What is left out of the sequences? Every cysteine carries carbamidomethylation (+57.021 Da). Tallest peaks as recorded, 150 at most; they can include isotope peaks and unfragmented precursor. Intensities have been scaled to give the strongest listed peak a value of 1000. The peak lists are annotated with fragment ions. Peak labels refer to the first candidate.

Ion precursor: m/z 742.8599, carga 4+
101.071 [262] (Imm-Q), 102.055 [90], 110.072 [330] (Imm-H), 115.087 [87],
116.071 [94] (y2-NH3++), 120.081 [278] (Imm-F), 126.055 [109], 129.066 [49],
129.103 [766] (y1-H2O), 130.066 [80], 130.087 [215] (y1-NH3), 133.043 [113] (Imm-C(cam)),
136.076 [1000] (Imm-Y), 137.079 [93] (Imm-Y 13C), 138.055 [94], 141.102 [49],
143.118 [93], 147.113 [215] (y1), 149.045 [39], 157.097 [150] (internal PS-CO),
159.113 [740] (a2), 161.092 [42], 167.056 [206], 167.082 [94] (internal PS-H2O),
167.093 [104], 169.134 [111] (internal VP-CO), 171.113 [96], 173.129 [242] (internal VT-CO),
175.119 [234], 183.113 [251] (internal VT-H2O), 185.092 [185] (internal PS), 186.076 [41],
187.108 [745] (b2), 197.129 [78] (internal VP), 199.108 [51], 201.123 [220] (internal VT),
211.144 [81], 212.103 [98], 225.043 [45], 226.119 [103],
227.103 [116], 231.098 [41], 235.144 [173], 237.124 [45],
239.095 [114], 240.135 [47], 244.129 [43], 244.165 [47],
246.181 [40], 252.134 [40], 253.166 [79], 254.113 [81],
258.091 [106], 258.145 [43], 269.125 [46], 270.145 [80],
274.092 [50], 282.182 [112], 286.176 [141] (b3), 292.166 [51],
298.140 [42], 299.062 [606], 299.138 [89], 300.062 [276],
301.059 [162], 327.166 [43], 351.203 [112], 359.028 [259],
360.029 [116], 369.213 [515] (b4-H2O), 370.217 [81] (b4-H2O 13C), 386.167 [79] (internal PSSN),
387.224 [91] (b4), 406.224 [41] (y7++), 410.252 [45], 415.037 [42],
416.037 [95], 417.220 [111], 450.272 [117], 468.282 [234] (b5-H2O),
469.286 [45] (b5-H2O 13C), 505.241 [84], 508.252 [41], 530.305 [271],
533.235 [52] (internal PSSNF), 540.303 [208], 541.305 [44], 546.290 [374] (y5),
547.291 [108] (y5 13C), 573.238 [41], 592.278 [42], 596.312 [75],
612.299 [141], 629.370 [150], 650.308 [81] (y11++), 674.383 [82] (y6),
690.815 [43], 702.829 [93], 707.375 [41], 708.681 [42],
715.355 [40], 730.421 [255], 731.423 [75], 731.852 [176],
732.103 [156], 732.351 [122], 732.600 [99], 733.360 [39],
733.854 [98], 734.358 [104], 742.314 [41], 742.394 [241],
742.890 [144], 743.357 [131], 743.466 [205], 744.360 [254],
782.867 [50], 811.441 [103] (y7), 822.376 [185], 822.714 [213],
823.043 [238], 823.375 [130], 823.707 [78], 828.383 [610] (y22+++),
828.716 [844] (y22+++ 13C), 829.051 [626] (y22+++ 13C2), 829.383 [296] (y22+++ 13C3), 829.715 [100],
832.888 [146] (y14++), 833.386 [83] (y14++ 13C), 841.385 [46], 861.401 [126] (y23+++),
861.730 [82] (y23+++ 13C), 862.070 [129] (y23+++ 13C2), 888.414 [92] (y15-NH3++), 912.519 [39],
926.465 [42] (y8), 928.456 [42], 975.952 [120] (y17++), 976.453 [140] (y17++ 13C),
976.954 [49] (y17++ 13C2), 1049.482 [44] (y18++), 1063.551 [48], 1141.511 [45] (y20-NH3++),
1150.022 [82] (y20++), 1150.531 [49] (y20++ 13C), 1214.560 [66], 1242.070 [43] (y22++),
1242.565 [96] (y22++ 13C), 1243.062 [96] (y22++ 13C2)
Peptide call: SVVTVPSSNFGTQTYTCNVDHKPSNTK (confidence 99%)
Mods: only the fixed ones
Precursor mass error: +2.4 ppm
Bond coverage: 14 of 26
Organism: Homo sapiens
Neutral mass: 2967.410 Da
Order not shown by the fragments: S1-V2, P6-S7, S8-N9, G11-Q13, T14-T16, C17-V19, P23-T26

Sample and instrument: The sample was obtained from Homo sapiens. Fragmentation used: HCD.